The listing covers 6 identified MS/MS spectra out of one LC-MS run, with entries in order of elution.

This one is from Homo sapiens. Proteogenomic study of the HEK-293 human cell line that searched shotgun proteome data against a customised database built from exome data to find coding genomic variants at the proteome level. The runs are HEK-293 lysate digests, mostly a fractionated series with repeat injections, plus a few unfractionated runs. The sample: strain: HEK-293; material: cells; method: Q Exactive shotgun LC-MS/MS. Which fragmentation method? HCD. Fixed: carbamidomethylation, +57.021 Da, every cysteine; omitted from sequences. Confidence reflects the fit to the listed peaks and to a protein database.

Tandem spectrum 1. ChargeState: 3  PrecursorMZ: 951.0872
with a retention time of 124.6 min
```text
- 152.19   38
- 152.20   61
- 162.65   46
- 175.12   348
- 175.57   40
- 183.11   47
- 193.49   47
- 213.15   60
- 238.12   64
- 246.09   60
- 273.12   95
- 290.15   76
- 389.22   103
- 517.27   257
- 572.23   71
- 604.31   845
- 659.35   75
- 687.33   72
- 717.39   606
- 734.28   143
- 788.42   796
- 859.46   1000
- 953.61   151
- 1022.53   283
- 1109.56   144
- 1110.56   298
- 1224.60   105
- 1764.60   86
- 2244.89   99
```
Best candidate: GVMNGEYYQESNGPTDSYAAISQVDR
Probability correct: 0.90
Modifications: none | Calculated mass: 2850.2403 Da | Cleavages seen: 11 of 25
Labelled peaks:
175.12 y1
246.09 int. MN
273.12 y2-NH3
290.15 y2
389.22 y3
517.27 y4
604.31 y5
717.39 y6
734.28 b7-NH3
788.42 y7
859.46 y8
1022.53 y9
1109.56 y10
1224.60 y11

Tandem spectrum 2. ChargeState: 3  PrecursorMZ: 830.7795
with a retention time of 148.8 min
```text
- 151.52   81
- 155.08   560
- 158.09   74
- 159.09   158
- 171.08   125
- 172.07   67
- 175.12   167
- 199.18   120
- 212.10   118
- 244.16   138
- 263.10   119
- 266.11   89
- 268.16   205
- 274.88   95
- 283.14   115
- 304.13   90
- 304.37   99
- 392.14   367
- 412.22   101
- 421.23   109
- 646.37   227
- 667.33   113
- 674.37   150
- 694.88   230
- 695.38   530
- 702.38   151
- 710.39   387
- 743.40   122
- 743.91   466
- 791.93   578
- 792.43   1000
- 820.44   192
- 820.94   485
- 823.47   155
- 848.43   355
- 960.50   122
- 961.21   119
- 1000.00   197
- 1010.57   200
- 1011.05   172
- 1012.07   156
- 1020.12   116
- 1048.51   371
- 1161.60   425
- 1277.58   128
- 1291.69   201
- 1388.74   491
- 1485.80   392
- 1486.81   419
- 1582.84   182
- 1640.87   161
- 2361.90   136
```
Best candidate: STNPAPGILGPPPPSFHLGGPAVGPR
Probability correct: 0.90
Modifications: none | Calculated mass: 2489.3179 Da | Cleavages seen: 8 of 25
Labelled peaks:
158.09 y1-NH3
171.08 b2-H2O
175.12 y1
212.10 int. GGP
268.16 int. PGI
283.14 int. NPA
694.88 y14++
710.39 y8
743.40 y15++
791.93 y16++
792.43 y16++ isotope
820.44 y17++
1010.57 y21++
1291.69 y13
1388.74 y14
1485.80 y15
1486.81 y15 isotope
1582.84 y16

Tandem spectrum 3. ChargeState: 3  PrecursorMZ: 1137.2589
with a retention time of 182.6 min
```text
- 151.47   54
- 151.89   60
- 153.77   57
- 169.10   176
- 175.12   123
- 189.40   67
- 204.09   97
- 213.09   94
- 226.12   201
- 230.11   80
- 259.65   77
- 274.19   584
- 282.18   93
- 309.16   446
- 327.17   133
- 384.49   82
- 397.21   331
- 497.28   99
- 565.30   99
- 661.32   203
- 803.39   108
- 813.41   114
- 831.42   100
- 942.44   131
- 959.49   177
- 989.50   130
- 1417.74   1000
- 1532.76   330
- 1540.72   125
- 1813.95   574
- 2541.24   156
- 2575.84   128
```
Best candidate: STGVASNTIQPTPQTIPAIDPALFNTISQGDVR
Probability correct: 0.90
Modifications: none | Calculated mass: 3408.7525 Da | Cleavages seen: 9 of 32
Labelled peaks:
169.10 int. PA
175.12 y1
213.09 int. DP
226.12 int. QP
274.19 y2
282.18 int. IPA
327.17 b4-H2O
397.21 int. PAID
565.30 int. PAIDPA
661.32 y6
813.41 b9-H2O
831.42 b9
942.44 b10-NH3
959.49 b10
989.50 y9
1417.74 y13
1532.76 y14
1813.95 y17

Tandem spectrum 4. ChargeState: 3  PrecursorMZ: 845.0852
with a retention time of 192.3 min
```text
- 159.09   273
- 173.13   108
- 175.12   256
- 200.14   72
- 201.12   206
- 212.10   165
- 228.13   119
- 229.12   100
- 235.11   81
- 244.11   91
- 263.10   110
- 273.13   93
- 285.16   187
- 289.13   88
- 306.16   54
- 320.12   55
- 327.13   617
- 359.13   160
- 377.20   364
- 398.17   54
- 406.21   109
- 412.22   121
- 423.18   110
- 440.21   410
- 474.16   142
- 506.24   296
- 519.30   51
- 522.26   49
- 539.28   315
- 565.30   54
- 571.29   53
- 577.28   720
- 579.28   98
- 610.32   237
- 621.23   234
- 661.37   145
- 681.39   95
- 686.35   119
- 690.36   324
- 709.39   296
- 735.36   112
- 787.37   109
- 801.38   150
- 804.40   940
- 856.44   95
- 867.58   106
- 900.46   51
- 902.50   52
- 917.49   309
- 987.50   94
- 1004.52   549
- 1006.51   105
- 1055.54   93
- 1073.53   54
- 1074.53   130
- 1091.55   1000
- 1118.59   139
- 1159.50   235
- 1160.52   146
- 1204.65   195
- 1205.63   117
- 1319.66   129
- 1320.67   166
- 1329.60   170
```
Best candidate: VAPNDLVFDGWDISSLNLAEAMR
Probability correct: 0.98
Modifications: none | Calculated mass: 2532.2319 Da | Cleavages seen: 14 of 22
Labelled peaks:
159.09 immonium W
173.13 int. IS-CO
175.12 y1
200.14 int. LN-CO
201.12 int. IS
212.10 int. PN
228.13 int. LN
229.12 int. DL
235.11 int. FD-CO
244.11 int. GW
263.10 int. FD
289.13 y2-NH3
306.16 y2
320.12 int. FDG
327.13 int. PND
359.13 int. DGW
377.20 y3
398.17 int. APND
440.21 int. PNDL
474.16 int. DGWD
506.24 y4
539.28 int. PNDLV
577.28 y5
610.32 b6
681.39 a7
686.35 int. PNDLVF
690.36 y6
709.39 b7
787.37 y7-NH3
804.40 y7
900.46 y8-NH3
917.49 y8
987.50 y9-NH3
1004.52 y9
1073.53 y10-H2O
1074.53 y10-NH3
1091.55 y10
1204.65 y11
1319.66 y12
1320.67 y12 isotope
1329.60 b12

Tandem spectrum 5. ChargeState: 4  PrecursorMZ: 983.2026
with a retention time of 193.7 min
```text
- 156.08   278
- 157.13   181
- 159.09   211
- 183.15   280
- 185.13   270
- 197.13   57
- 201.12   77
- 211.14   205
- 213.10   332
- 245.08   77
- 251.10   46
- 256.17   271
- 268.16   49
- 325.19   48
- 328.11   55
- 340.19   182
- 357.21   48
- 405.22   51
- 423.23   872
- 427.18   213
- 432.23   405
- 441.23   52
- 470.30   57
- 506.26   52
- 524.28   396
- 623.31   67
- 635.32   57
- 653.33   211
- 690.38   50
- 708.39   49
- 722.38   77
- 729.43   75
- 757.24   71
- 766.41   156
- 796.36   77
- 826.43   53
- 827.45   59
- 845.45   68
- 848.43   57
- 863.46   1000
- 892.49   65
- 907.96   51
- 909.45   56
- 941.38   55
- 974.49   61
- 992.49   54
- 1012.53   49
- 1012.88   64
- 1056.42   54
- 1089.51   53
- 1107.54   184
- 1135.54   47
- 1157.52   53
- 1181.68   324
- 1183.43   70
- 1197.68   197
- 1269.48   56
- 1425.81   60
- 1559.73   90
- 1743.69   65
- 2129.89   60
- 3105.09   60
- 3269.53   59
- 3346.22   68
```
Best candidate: ALALTGNQGIEAAMDWLMEHEDDPDVDEPLETPLGH
Probability correct: 0.90
Modifications: none | Calculated mass: 3928.7771 Da | Cleavages seen: 10 of 35
Labelled peaks:
156.08 y1
157.13 a2
159.09 immonium W
183.15 int. PL-CO
185.13 b2
211.14 int. PL
213.10 y2
245.08 int. ED
256.17 b3
268.16 int. PLG
328.11 int. DDP
340.19 int. EPL
423.23 y4
427.18 int. DPDV
432.23 y8++
441.23 int. PLET
470.30 b5
524.28 y5
635.32 y6-H2O
653.33 y6
766.41 y7
845.45 y8-H2O
863.46 y8
974.49 y9-H2O

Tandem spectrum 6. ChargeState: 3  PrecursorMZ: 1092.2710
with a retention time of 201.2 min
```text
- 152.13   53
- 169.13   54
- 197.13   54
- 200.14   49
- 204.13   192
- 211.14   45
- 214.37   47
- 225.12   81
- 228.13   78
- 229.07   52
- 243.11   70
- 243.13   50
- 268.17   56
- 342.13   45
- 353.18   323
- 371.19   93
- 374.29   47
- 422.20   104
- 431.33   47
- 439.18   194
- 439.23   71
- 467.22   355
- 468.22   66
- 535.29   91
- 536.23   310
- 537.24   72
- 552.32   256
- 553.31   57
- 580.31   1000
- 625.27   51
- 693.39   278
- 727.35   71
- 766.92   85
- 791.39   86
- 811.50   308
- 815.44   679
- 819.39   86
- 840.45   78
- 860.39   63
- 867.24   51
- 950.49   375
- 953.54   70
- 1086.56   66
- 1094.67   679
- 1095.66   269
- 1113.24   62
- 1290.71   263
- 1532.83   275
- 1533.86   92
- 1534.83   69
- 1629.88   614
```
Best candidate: (pyro)-QLQNIIQELNLEILPPPEDPSVPVALNIGK
Probability correct: 0.90
Modifications: cyclisation to pyroglutamate on the N-terminus | Calculated mass: 3273.7860 Da | Cleavages seen: 12 of 29
Labelled peaks:
197.13 a2
200.14 int. NI-CO
204.13 y2
211.14 int. LP
225.12 b2
228.13 int. NI
243.11 int. QN
243.13 int. EL
268.17 int. PVA
342.13 int. PED
353.18 b3
371.19 int. IQE
439.18 int. PPED
439.23 a4
467.22 b4
552.32 a5
580.31 b5
693.39 b6
766.92 y15++
811.50 y8
815.44 y16++
950.49 b8
1290.71 b11
1532.83 b13
1629.88 y16